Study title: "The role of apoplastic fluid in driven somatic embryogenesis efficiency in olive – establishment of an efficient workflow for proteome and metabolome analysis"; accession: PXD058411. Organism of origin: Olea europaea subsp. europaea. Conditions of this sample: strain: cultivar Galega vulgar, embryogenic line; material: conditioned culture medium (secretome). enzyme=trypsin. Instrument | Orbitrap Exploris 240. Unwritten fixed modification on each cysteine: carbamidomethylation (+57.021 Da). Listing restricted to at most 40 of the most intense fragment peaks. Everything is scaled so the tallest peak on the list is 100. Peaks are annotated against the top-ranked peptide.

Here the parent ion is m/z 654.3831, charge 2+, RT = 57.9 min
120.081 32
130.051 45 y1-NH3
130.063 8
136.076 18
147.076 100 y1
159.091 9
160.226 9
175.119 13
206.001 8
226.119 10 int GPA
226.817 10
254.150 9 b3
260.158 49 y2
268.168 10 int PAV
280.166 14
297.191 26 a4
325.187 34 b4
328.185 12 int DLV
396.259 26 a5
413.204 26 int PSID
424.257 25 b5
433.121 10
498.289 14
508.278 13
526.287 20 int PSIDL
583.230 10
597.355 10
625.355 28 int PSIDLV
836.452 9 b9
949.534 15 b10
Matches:
1) VGPAVPSIDLVLQ, 99%
Chemical formula: C60H102N14O18; Calculated monoisotopic mass: 1306.7497 Da; Bonds covered: 7 of 12; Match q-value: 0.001; Species: Olea europaea; Order not shown by the fragments: V1-P3, P6-D9